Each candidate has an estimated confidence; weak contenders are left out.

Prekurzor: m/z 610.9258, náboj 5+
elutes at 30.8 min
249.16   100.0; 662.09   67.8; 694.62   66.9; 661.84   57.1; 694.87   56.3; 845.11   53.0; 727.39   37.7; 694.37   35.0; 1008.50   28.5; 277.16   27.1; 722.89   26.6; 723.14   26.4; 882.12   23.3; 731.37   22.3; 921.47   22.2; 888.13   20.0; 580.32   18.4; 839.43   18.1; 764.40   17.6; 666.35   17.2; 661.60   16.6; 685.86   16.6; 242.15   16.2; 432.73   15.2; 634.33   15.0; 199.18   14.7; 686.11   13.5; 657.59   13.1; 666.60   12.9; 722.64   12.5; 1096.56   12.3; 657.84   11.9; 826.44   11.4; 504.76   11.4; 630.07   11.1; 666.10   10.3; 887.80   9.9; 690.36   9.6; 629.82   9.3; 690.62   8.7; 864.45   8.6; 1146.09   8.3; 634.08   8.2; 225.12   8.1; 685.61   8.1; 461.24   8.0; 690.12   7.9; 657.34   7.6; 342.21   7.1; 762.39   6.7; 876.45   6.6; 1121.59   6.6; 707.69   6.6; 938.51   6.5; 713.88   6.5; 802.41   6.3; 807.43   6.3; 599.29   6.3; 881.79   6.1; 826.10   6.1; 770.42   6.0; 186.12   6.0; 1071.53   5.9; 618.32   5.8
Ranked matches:
1. YLLQGGKVAVVRC[Carbamidomethyl]EELNLSGHFYRNK 0.99
Mods: carbamidomethylation on C13
Share of listed intensity explained: 41%
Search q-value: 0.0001
Neutral mass: 3049.593 Da
Order not fixed by the main ion series: Y1-L2, G6-K7, V10-L16, Y23-K26
Fragment matches: 580.32: y4; 727.39: y5; 864.45: y6; 432.73: y6^2; 921.47: y7; 461.24: y7^2; 1008.50: y8; 504.76: y8^2; 1121.59: y9; 618.32: y10^2; 707.69: y17^3; 1096.56: y18^2; 731.37: y18^3; 1146.09: y19^2; 764.40: y19^3; 826.10: y21^3; 845.11: y22^3; 887.80: y23^3; 277.16: b2; 666.35: y11-NH3^2; 249.16: a2; 342.21: GGKV internal; 826.44: y21^3 13C; 888.13: y23^3 13C

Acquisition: The material is from Drosophila melanogaster. Sample conditions: material: ovary; genotype: transgenic Zucchini-TurboID; treatment: bait: Zucchini-TurboID; extract: streptavidin-enriched biotinylated peptides. Protease: trypsin. The measurements used Orbitrap Eclipse as the mass spectrometer and HCD for fragmentation.